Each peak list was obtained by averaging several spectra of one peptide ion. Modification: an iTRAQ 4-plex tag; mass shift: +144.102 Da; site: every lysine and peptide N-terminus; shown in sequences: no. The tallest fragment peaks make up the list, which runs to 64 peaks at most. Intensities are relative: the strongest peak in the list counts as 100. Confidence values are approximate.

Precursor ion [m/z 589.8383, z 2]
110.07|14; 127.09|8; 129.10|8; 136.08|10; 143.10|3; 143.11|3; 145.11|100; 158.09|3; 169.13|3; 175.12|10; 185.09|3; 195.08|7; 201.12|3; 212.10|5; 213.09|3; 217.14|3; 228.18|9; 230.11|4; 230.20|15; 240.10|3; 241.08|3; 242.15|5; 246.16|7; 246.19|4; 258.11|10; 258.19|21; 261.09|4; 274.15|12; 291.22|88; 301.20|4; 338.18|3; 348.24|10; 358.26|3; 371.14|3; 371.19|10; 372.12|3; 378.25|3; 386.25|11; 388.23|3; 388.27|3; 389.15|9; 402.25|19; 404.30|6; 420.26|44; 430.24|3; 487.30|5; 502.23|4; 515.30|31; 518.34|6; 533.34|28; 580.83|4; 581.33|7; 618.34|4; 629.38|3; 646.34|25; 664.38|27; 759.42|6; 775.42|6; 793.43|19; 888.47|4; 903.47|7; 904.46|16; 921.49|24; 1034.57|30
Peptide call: IQEMIEK
Match confidence: 0.99
PTMs: only the fixed ones
Chemical formula: C46[13C]6H91N11[15N]2O15S
Calculated monoisotopic mass: 1177.6620 Da
Intensity explained: 72%
Backbone bonds with an ion: 6 of 6
Order not fixed by the main ion series: none
Interpreted peaks:
  145.11 cleaved tag
  291.22 y1
  420.26 y2
  515.30 b3
  533.34 y3
  664.38 y4
  646.34 b4
  921.49 y6
  258.19 b1
  793.43 y5
  402.25 y2-H2O
  904.46 y6-NH3
  230.20 a1
  386.25 b2
  258.11 internal QE
  389.15 internal QEM
  903.47 y6-H2O
  581.33 prec-NH3++
  775.42 y5-H2O
  759.42 b5
  487.30 a3
  502.23 internal QEMI
  261.09 internal EM
  580.83 prec-H2O++
  230.11 internal QE-CO
  888.47 b6
  618.34 a4
  240.10 internal QE-H2O
  371.14 internal QEM-H2O
  358.26 a2

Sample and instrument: The sample comes from Plasmodium falciparum. Frag. method: HCD.